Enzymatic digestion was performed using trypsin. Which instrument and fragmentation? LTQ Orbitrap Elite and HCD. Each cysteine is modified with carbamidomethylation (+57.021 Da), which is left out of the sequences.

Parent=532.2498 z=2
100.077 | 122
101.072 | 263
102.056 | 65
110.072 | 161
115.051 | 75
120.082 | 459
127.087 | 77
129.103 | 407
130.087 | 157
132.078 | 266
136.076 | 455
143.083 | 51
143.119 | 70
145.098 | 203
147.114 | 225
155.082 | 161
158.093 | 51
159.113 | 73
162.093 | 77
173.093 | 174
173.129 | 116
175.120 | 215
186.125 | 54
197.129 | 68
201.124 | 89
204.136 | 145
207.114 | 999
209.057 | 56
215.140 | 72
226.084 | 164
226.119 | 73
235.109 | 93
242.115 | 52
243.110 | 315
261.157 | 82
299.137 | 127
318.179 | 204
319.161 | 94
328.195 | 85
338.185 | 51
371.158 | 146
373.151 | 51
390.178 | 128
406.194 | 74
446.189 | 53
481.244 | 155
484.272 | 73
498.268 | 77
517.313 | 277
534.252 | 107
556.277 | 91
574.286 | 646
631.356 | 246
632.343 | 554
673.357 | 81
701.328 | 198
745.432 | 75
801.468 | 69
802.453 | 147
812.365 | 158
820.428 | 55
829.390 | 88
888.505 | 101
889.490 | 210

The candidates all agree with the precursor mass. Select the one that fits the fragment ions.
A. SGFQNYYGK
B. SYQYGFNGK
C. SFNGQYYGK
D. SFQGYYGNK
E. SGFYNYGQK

D, that is, SFQGYYGNK. How many b and y ions match? 2 for A, 3 for B, 4 for C, 7 for D and 1 for E.

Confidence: 99%
Peak identities: 101.072: imm. Q, 120.082: imm. F, 129.103: y1-H2O+, 130.087: y1-NH3+, 136.076: imm. Y, 147.114: y1+, 207.114: a2+, 235.109: b2+, 261.157: y2+, 318.179: y3+, 481.244: y4+, 701.328: y6+, 812.365: y7-NH3+, 829.390: y7+